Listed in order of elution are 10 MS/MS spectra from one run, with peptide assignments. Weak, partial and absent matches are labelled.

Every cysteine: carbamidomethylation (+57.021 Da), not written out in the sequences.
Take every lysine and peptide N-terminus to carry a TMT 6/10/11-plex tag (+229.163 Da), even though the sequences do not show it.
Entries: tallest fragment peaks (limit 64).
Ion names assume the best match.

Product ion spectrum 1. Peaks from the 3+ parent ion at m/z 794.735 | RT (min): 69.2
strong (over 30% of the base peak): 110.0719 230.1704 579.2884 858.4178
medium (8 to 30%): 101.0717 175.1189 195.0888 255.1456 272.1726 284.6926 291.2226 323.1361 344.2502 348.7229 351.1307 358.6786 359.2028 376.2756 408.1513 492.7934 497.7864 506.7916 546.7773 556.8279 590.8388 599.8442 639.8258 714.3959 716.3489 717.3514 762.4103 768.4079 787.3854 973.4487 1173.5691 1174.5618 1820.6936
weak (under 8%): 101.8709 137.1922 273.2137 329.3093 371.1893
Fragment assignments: {"Q immonium": 101.0717, "H immonium": 110.0719, "y1": 175.1189, "internal-HG": 195.0888, "tag ion": 230.1704, "y2-17": 255.1456, "y2": 272.1726, "b3-98^2": 284.6926, "b4-98^2": 348.7229, "y6^2": 358.6786, "y3": 359.2028, "b7-98^2": 506.7916, "b7-18^2": 546.7773, "y5": 579.2884, "b9-98^2": 599.8442, "b9-18^2": 639.8258, "y6": 716.3489, "y7": 787.3854, "y8": 858.4178, "y9": 973.4487, "y11": 1173.5691}
First choice: RIS(+79.97)QTSQVSIDAAHGYSPR [98%]
Calculated monoisotopic mass: 2381.1692 Da
Precursor neutral mass: 2381.183 Da

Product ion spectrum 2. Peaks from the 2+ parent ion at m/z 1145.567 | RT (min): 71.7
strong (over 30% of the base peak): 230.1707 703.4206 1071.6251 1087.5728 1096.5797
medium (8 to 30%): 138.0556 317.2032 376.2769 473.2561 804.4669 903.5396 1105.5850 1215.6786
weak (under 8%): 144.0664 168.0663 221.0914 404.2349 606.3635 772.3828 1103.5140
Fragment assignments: {"tag ion": 230.1707, "b1": 317.2032, "y1": 376.2769, "b2": 404.2349, "b3-98": 473.2561, "y3": 606.3635, "y4": 703.4206, "y5": 804.4669, "y6": 903.5396, "y8": 1071.6251, "p-98^2": 1096.5797, "y10": 1215.6786}
First choice: SSS(+79.97)SSSSGVGSPAVTPTEK [45%]; else SSSSSS(+79.97)SGVGSPAVTPTEK [10%]; else SSSS(+79.97)SSSGVGSPAVTPTEK [10%]; else SSSSS(+79.97)SSGVGSPAVTPTEK [10%]
These differ only in where the modification sits.
Precursor neutral mass: 2289.119 Da

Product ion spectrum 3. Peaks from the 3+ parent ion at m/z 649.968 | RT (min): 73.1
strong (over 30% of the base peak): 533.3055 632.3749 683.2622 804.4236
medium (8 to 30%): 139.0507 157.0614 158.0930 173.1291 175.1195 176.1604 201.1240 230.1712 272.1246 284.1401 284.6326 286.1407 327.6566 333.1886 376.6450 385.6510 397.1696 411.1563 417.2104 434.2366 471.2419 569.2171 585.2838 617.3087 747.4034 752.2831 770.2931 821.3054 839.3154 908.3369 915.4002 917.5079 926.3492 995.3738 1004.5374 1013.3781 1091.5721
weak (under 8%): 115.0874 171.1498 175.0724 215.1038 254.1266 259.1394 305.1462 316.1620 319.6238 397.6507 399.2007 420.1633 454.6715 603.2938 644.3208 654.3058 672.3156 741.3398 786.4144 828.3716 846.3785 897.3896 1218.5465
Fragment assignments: {"internal-SS-18": 157.0614, "y1-17": 158.0930, "internal-SL-28": 173.1291, "internal-SS": 175.0724, "y1": 175.1195, "internal-SL": 201.1240, "internal-DV": 215.1038, "tag ion": 230.1712, "y2-17": 259.1394, "internal-GDV": 272.1246, "internal-LGD": 286.1407, "y3-17": 316.1620, "y3": 333.1886, "b1": 397.1696, "y4-17": 417.2104, "y4": 434.2366, "b3-98": 471.2419, "y5": 533.3055, "b3": 569.2171, "b4-98": 585.2838, "p-98^3": 617.3087, "y6": 632.3749, "b5-98": 672.3156, "b4": 683.2622, "y7": 747.4034, "b5-18": 752.2831, "b5": 770.2931, "y8-18": 786.4144, "y8": 804.4236, "b6-18": 839.3154, "b7-98": 846.3785, "y9": 917.5079, "b7-18": 926.3492, "y10": 1004.5374, "b8-18": 1013.3781, "y11": 1091.5721, "b11-98": 1218.5465}
First choice: S(+79.97)GDNSSSSLGDVVTGTR [99%]
Calculated monoisotopic mass: 1946.8785 Da
Precursor neutral mass: 1946.882 Da

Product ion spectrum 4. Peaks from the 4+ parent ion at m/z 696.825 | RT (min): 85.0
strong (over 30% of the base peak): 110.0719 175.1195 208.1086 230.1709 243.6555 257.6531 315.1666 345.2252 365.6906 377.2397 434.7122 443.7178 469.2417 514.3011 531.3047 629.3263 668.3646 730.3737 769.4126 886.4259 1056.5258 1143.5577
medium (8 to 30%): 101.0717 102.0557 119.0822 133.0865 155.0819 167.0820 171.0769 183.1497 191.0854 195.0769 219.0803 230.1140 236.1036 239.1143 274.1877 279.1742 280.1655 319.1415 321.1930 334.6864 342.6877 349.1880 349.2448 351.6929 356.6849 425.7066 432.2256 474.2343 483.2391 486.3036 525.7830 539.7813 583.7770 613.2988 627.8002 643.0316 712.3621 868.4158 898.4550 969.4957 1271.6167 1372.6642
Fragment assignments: {"Q immonium": 101.0717, "E immonium": 102.0557, "H immonium": 110.0719, "y1": 175.1195, "internal-M(+15.99)A-28": 191.0854, "internal-M(+15.99)A": 219.0803, "internal-TQ": 230.1140, "tag ion": 230.1709, "internal-TH": 239.1143, "b2^2": 257.6531, "y2": 274.1877, "b3^2": 315.1666, "y5^2": 334.6864, "y3": 345.2252, "a1": 349.2448, "b4-18^2": 356.6849, "b4^2": 365.6906, "b1": 377.2397, "b6-98^2": 443.7178, "a2": 486.3036, "b2": 514.3011, "y4": 531.3047, "y11-17^2": 627.8002, "b3": 629.3263, "y5": 668.3646, "b4-18": 712.3621, "b4": 730.3737, "y6": 769.4126, "b6-98": 886.4259, "y7": 898.4550, "y8": 969.4957, "y9": 1056.5258, "y10": 1143.5577, "y11": 1271.6167, "y12": 1372.6642}
First choice: FHDTSS(+79.97)PLM(+15.99)ATQSSAETHWAVR [80%]; else FHDTS(+79.97)SPLM(+15.99)ATQSSAETHWAVR [20%]
These differ only in where the modification sits.
Precursor neutral mass: 2783.271 Da

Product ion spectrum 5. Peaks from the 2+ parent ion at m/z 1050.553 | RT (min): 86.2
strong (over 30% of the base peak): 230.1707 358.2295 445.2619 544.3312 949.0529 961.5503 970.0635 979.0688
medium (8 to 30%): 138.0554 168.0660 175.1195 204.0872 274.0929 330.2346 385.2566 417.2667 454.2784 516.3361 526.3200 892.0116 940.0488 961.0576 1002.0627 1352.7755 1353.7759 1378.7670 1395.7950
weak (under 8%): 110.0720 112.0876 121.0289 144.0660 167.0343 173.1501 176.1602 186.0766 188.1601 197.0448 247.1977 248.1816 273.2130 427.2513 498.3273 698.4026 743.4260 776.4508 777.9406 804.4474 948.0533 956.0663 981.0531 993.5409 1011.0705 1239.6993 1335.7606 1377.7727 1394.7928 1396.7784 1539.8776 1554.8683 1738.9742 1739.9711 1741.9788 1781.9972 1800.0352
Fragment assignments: {"R-17 immonium": 112.0876, "y1": 175.1195, "tag ion": 230.1707, "a1": 330.2346, "b1": 358.2295, "y3": 385.2566, "a2": 417.2667, "b2-18": 427.2513, "b2": 445.2619, "y4-98": 454.2784, "a3": 516.3361, "b3-18": 526.3200, "b3": 544.3312, "a5": 776.4508, "b5": 804.4474}
First choice: QSVPYGM(+15.99)ATVIRS(+79.97)PLR [85%]
Calculated monoisotopic mass: 2099.0802 Da
Precursor neutral mass: 2099.091 Da

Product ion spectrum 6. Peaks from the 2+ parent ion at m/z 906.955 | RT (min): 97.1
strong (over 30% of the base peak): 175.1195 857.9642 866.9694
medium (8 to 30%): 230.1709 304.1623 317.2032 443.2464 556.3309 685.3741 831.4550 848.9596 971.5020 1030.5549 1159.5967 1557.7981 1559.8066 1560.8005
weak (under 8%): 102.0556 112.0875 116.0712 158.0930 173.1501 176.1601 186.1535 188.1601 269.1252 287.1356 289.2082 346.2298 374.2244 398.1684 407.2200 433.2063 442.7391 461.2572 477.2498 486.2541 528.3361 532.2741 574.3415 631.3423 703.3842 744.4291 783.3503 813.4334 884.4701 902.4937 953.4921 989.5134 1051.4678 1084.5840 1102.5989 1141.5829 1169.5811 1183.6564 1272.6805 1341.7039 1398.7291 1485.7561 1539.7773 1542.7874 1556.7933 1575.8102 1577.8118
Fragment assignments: {"E immonium": 102.0556, "R-17 immonium": 112.0875, "y1-17": 158.0930, "y1": 175.1195, "tag ion": 230.1709, "y2-17": 287.1356, "a1": 289.2082, "y2": 304.1623, "b1": 317.2032, "a2": 346.2298, "b2": 374.2244, "y3": 433.2063, "b3-98": 443.2464, "y4": 532.2741, "b4-98": 556.3309, "y5": 631.3423, "b5-98": 685.3741, "y6": 744.4291, "b5": 783.3503, "b6-98": 813.4334, "y7": 831.4550, "p-98^2": 857.9642, "b7-98": 884.4701, "y8": 902.4937, "b8-98": 971.5020, "y9": 1030.5549, "b8-18": 1051.4678, "b9-98": 1084.5840, "y10-18": 1141.5829, "y10": 1159.5967, "b10-98": 1183.6564, "y11": 1272.6805, "y12-98": 1341.7039, "y13-98": 1398.7291}
First choice: SGS(+79.97)IEQASLVVEER [99%]
Calculated monoisotopic mass: 1811.8869 Da
Precursor neutral mass: 1811.895 Da

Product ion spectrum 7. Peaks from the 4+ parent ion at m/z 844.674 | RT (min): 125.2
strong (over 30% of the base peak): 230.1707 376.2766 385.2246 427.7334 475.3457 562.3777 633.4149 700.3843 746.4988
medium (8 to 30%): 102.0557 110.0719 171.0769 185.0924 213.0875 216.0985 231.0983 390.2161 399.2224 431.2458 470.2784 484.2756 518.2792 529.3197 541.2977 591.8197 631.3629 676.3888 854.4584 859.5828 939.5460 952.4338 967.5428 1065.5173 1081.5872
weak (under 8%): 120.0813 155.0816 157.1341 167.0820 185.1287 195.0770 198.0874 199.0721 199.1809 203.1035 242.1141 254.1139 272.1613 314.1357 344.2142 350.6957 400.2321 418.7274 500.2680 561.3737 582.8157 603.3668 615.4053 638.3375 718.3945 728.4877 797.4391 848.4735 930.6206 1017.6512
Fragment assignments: {"E immonium": 102.0557, "internal-PG": 155.0816, "internal-AI-28": 157.1341, "internal-TT-18": 185.0924, "internal-AI": 185.1287, "internal-NT-18": 198.0874, "internal-TT": 203.1035, "internal-ET-18": 213.0875, "internal-NT": 216.0985, "tag ion": 230.1707, "internal-ET": 231.0983, "internal-SAI": 272.1613, "b1": 344.2142, "y1": 376.2766, "b2": 431.2458, "y2": 475.3457, "b3-18": 500.2680, "b3": 518.2792, "y3": 562.3777, "a4": 603.3668, "y4-18": 615.4053, "b4": 631.3629, "y4": 633.4149, "b5-98": 700.3843, "y5-18": 728.4877, "y5": 746.4988, "b6-98": 797.4391, "b7-98": 854.4584, "y6": 859.5828, "y7": 930.6206, "b7": 952.4338, "b8-98": 967.5428, "y8": 1017.6512, "b8": 1065.5173, "b9-98": 1081.5872}
First choice: NSSLS(+79.97)PGLNTSNGDGSETETTSAILASVK [99%]
Calculated monoisotopic mass: 3374.6496 Da
Precursor neutral mass: 3374.667 Da

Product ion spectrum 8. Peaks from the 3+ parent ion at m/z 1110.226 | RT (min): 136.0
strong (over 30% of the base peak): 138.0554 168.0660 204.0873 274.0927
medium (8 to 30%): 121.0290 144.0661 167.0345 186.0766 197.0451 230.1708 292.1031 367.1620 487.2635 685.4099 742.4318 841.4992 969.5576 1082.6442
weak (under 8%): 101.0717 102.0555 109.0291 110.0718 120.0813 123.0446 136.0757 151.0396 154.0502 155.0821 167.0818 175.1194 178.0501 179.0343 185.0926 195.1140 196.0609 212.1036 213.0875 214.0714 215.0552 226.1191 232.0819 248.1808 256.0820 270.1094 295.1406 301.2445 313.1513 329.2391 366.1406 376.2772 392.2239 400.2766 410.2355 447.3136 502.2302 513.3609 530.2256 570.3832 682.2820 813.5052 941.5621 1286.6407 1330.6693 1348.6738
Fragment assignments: {"Q immonium": 101.0717, "F immonium": 120.0813, "Y immonium": 136.0757, "y1": 175.1194, "internal-PGG": 212.1036, "tag ion": 230.1708, "internal-PGD": 270.1094, "a1": 301.2445, "internal-PGGT": 313.1513, "b1": 329.2391, "internal-PPGD": 367.1620, "b2": 400.2766, "y5": 487.2635, "b3": 513.3609, "internal-PPGDY": 530.2256, "b4": 570.3832, "b5": 685.4099, "b6": 742.4318, "a7": 813.5052, "b7": 841.4992, "a8": 941.5621, "b8": 969.5576, "b9": 1082.6442, "y14-18": 1330.6693}
First choice: VALGDGVQLPPGDYSTT(+79.97)PGGTLFSTTPGGTR [25%]; else VALGDGVQLPPGDYSTTPGGTLFSTT(+79.97)PGGTR [20%]; else VALGDGVQLPPGDYSTTPGGTLFS(+79.97)TTPGGTR [10%]; else VALGDGVQLPPGDY(+79.97)STTPGGTLFSTTPGGTR [10%]
These differ only in where the modification sits.
Precursor neutral mass: 3327.656 Da

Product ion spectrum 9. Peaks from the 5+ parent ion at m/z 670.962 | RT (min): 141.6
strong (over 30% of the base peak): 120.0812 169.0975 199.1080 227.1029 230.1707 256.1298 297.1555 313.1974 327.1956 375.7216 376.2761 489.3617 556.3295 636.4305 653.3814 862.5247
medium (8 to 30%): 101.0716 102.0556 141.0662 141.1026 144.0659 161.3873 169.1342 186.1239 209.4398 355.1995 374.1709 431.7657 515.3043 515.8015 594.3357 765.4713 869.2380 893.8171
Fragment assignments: {"Q immonium": 101.0716, "E immonium": 102.0556, "F immonium": 120.0812, "internal-PA-28": 141.1026, "internal-PA": 169.0975, "internal-TP": 199.1080, "internal-PE": 227.1029, "tag ion": 230.1707, "internal-SPA": 256.1298, "internal-PAQ": 297.1555, "internal-VSPA": 355.1995, "internal-PEF": 374.1709, "y1": 376.2761, "y5^2": 431.7657, "y2": 489.3617, "b4-98": 556.3295, "y3": 636.4305, "b5-98": 653.3814, "y4": 765.4713, "y5": 862.5247}
First choice: VSAS(+79.97)PPPVTASTPAQFTSVSPAVPEFLK [80%]; else VS(+79.97)ASPPPVTASTPAQFTSVSPAVPEFLK [10%]
These differ only in where the modification sits.
Precursor neutral mass: 3349.774 Da

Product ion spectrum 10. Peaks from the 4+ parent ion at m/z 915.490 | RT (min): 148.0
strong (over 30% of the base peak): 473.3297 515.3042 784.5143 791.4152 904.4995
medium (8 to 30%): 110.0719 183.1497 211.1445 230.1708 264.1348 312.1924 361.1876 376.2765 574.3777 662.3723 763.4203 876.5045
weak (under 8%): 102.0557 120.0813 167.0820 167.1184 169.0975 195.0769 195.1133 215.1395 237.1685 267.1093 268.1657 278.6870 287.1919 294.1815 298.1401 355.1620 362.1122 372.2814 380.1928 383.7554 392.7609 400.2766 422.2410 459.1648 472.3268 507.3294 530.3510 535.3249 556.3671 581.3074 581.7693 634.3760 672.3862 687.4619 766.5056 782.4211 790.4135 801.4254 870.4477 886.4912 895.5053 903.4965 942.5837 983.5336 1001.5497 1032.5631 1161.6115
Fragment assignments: {"E immonium": 102.0557, "H immonium": 110.0719, "F immonium": 120.0813, "internal-PP-28": 167.1184, "internal-PA": 169.0975, "internal-IP-28": 183.1497, "internal-PP": 195.1133, "internal-IP": 211.1445, "internal-LT": 215.1395, "tag ion": 230.1708, "y2^2": 237.1685, "internal-HE": 267.1093, "y3-18^2": 278.6870, "b1": 287.1919, "internal-TPL-18": 294.1815, "internal-PAE": 298.1401, "internal-TPL": 312.1924, "internal-GPAE": 355.1620, "internal-PPS(+79.97)": 362.1122, "a2": 372.2814, "y1": 376.2765, "internal-LHE": 380.1928, "y5-18^2": 383.7554, "y5^2": 392.7609, "b2": 400.2766, "internal-PPLN": 422.2410, "internal-PPPS(+79.97)": 459.1648, "y2": 473.3297, "b3": 515.3042, "internal-PPLNL": 535.3249, "y3-18": 556.3671, "y3": 574.3777, "a4": 634.3760, "b4": 662.3723, "internal-PPLNLH": 672.3862, "y4": 687.4619, "a5": 763.4203, "y5-18": 766.5056, "y5": 784.5143, "b5": 791.4152, "a6": 876.5045, "b6-18": 886.4912, "b6": 904.4995, "y7": 942.5837, "b7-18": 983.5336, "b7": 1001.5497}
First choice: GLDFEIPPPS(+79.97)PPLNLHELSGPAEGTPLTPK [70%]; else GLDFEIPPPSPPLNLHELS(+79.97)GPAEGTPLTPK [15%]
These differ only in where the modification sits.
Precursor neutral mass: 3657.931 Da

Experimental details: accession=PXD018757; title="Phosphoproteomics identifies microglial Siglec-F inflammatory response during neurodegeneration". Sample species: Mus musculus. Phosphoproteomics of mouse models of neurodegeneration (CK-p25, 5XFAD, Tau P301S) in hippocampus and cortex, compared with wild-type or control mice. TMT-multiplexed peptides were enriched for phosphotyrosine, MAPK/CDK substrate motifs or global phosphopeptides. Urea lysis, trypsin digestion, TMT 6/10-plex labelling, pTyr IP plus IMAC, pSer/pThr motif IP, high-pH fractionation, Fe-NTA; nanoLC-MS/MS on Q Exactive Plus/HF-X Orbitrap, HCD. The sample: method: TMT labelled, phosphopeptide enrichment, LC-MS/MS. The protease here was trypsin. Ions fragmented via HCD.